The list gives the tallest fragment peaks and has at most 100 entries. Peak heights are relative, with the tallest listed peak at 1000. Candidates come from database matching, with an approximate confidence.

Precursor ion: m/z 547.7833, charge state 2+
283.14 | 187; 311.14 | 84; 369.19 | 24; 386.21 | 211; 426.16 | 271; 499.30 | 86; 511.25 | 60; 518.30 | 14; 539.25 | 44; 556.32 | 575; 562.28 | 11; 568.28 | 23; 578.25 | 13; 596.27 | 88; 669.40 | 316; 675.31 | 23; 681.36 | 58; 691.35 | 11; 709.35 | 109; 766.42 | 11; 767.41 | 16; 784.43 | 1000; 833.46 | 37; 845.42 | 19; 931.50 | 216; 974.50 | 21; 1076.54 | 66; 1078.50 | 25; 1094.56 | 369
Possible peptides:
1) YFDLGLPNR [99%]
Mass error: -3.3 ppm | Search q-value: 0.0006 | Protein match: Isocitrate dehydrogenase [NADP], mitochondrial (Idh2, P54071) | Position in protein: 81-89 | Observed mass: 1093.552 Da
Assignments:
- 283.14: a2
- 311.14: b2
- 369.19: y3-17
- 386.21: y3
- 426.16: b3
- 499.30: y4
- 511.25: a4
- 539.25: b4
- 556.32: y5
- 568.28: a5
- 578.25: b5-18
- 596.27: b5
- 669.40: y6
- 681.36: a6
- 691.35: b6-18
- 709.35: b6
- 766.42: y7-18
- 784.43: y7
- 931.50: y8
- 1094.56: precursor

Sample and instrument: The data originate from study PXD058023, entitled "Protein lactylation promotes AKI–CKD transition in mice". The sample material stems from Mus musculus. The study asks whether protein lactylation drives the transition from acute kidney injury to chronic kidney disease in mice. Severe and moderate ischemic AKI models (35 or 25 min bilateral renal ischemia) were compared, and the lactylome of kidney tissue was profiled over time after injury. The sample: material: kidney. Proteins were subjected to digestion with trypsin. The instrument was timsTOF Pro. Fragment m/z values are singly charged equivalents where a charge could be assigned, and as recorded otherwise.